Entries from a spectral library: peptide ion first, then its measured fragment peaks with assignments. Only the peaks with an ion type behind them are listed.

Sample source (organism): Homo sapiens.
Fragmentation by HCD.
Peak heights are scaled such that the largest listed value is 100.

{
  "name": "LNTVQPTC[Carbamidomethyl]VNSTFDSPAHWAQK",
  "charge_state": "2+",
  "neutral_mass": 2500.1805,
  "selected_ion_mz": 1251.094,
  "mzs": [201.124, 216.098, 228.134, 311.171, 329.181, 346.207, 359.138, 400.255, 410.239, 428.248, 532.286, 556.307, 669.348, 837.436, 924.466, 973.446, 1028.477, 1028.967, 1039.503, 1186.559, 1287.604, 1374.640, 1488.686, 1587.758, 1747.788, 1848.828, 1928.864, 1945.900],
  "intensities": [14, 11, 40, 65, 86, 15, 11, 12, 33, 19, 27, 12, 26, 40, 70, 32, 13, 24, 13, 19, 12, 22, 37, 18, 13, 11, 24, 100],
  "label": ["internal TV", "internal NT", "b2", "b3-H2O", "b3", "y3", "internal PTC[Carbamidomethyl]", "a4", "b4-H2O", "b4", "y4", "b5", "y5", "y7", "y8", "y17^2", "y18-H2O^2", "y18-NH3^2", "y9", "y10", "y11", "y12", "y13", "y14", "y15", "y16", "y17-NH3", "y17"]
}
Assignment confidence: firm, 99%

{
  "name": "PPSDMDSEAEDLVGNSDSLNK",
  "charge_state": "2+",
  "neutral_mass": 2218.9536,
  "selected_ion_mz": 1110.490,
  "mzs": [129.103, 147.113, 261.156, 300.118, 374.238, 397.173, 461.274, 528.218, 643.242, 834.393, 933.461, 1046.551, 1059.384, 1101.972, 1102.477, 1161.564, 1174.422, 1287.505, 1386.579, 1577.744],
  "intensities": [14, 10, 53, 14, 17, 78, 73, 15, 100, 73, 45, 57, 43, 17, 34, 17, 63, 43, 44, 41],
  "label": ["y1-H2O", "y1", "y2", "internal PSD", "y3", "b4", "y4", "b5", "b6", "y8", "y9", "y10", "b10", "precursor-NH3^2", "precursor-NH3^2+i", "y11", "b11", "b12", "b13", "y15"]
}
Assignment confidence: firm, 99%

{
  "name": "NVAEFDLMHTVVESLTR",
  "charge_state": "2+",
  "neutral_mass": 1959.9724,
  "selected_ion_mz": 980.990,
  "mzs": [175.119, 186.124, 214.119, 285.156, 414.199, 476.284, 605.326, 676.292, 704.393, 774.399, 789.371, 803.462, 838.920, 874.436, 904.511, 920.419, 971.984, 972.482, 1041.569, 1172.610, 1285.699, 1400.726, 1547.792, 1676.840, 1747.870],
  "intensities": [15, 50, 53, 33, 22, 22, 16, 15, 26, 18, 13, 26, 15, 39, 67, 13, 14, 37, 100, 67, 34, 46, 39, 22, 24],
  "label": ["y1", "a2", "b2", "b3", "b4", "y4", "y5", "b6", "y6", "y13^2", "b7", "y7", "y14^2", "y15^2", "y8", "b8", "precursor-H2O^2", "precursor-NH3^2", "y9", "y10", "y11", "y12", "y13", "y14", "y15"]
}
Assignment confidence: firm, 99%

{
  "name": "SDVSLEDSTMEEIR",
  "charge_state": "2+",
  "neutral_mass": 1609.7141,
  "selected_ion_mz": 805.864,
  "mzs": [175.119, 203.067, 288.203, 302.135, 371.155, 389.166, 417.247, 484.240, 502.252, 546.286, 631.298, 677.328, 704.833, 705.332, 778.381, 865.410, 980.434, 1109.478, 1222.559, 1309.591],
  "intensities": [10, 9, 8, 26, 20, 25, 20, 28, 18, 17, 19, 22, 8, 9, 24, 30, 57, 100, 34, 51],
  "label": ["y1", "b2", "y2", "b3", "b4-H2O", "b4", "y3", "b5-H2O", "b5", "y4", "b6", "y5", "y12^2", "y12^2+i", "y6", "y7", "y8", "y9", "y10", "y11"]
}
Assignment confidence: firm, 99%